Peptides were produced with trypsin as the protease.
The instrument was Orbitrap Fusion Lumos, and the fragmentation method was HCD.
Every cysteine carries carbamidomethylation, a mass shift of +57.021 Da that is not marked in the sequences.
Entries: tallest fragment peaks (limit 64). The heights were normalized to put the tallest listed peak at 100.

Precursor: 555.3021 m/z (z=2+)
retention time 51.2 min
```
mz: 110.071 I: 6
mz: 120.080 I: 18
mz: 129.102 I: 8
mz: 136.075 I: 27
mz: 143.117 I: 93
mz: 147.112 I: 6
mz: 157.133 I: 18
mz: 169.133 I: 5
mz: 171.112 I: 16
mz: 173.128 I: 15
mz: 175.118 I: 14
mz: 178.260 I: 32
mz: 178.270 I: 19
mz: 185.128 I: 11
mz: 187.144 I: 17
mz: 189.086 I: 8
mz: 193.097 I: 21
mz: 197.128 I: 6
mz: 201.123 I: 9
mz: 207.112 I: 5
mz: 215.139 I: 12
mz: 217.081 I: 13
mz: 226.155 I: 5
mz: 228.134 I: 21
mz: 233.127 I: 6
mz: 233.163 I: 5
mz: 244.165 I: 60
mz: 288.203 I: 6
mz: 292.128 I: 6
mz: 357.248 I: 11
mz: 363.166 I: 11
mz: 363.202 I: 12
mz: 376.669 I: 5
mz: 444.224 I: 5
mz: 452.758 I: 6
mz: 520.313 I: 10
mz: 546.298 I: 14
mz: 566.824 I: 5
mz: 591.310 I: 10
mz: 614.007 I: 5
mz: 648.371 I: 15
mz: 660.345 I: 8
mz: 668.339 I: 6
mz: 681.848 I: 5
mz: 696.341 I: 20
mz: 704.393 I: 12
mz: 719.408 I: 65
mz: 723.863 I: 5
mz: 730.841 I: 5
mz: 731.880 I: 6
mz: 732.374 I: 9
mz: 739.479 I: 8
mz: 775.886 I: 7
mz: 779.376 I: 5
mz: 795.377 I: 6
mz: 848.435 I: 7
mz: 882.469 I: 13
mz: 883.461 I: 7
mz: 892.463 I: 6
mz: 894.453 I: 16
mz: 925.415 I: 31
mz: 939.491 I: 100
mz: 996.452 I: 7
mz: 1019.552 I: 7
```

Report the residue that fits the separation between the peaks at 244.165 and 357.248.
Subtraction gives 113.083, which matches the residue mass of leucine or isoleucine (L/I) (113.084).

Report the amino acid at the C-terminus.
Lysine, symbol K.

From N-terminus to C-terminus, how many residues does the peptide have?
10 amino acid residues.

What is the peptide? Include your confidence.
GLGYAQYLPK (confident)

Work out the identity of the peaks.
129.10 -> y1-H2O, 136.08 -> immonium Y, 143.12 -> a2, 147.11 -> y1, 171.11 -> b2, 226.16 -> y2-H2O, 228.13 -> b3, 244.17 -> y2, 292.13 -> QY internal, 357.25 -> y3, 363.17 -> YAQ internal, 444.22 -> b5-H2O, 520.31 -> y4, 546.30 -> precursor-H2O++, 648.37 -> y5, 719.41 -> y6, 848.44 -> b8-H2O, 882.47 -> y7, 939.49 -> y8